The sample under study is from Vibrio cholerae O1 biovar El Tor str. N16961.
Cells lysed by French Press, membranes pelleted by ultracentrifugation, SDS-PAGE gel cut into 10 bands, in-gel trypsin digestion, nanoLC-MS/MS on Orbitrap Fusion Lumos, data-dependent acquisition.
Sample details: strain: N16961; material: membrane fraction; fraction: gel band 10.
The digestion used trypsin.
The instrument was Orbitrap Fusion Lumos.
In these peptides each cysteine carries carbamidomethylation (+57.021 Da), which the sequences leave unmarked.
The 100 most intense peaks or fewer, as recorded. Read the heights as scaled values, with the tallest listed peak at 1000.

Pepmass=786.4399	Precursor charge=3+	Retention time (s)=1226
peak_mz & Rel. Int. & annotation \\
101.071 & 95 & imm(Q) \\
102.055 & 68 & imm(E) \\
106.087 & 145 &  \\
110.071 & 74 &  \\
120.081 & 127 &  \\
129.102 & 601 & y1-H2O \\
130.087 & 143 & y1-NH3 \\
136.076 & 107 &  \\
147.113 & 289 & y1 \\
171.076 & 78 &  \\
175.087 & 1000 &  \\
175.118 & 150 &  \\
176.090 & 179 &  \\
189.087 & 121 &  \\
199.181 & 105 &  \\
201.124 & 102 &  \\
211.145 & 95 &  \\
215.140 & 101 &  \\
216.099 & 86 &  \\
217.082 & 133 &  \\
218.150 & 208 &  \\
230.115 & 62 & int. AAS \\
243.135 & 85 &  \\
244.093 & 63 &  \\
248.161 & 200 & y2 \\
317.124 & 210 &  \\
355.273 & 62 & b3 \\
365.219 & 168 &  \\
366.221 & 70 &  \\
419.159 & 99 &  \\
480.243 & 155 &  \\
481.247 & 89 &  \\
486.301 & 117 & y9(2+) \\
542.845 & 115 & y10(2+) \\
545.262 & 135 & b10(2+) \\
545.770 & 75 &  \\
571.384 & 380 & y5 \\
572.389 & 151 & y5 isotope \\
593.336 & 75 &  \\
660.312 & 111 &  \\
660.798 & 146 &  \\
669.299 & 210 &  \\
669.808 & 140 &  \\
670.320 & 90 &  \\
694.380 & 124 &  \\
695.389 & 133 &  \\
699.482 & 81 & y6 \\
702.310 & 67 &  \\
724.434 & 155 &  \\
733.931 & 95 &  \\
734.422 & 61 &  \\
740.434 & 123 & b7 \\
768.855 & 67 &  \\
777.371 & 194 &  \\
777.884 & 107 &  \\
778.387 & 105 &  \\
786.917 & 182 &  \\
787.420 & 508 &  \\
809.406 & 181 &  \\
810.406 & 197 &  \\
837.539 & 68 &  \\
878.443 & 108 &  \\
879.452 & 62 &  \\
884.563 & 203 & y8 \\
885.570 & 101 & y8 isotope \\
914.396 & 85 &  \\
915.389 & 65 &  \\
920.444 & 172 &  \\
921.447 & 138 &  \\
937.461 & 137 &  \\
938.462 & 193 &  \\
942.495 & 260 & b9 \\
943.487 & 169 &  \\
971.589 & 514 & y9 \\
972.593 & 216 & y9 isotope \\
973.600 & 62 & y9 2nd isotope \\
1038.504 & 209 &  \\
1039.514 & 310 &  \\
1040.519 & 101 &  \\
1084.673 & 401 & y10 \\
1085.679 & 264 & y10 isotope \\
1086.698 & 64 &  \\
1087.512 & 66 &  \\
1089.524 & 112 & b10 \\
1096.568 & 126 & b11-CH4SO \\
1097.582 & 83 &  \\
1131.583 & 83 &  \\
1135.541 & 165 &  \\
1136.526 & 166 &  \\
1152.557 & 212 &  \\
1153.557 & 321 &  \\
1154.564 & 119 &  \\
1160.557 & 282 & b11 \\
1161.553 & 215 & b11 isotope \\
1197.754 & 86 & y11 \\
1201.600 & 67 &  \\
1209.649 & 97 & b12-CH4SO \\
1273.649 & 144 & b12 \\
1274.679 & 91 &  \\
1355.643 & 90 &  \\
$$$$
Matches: {"KLLENAASDM[+15.9949]AIISGQKPLITK": "high, 99%"}
Mods: oxidation on M10
Calculated mass: 2356.3036 Da
Explained intensity: 36%
Source protein: Large ribosomal subunit protein uL5 (rplE, Q9KNZ6)
Location: 48-69
Taxon: Vibrio cholerae
Precursor neutral mass: 2356.298 Da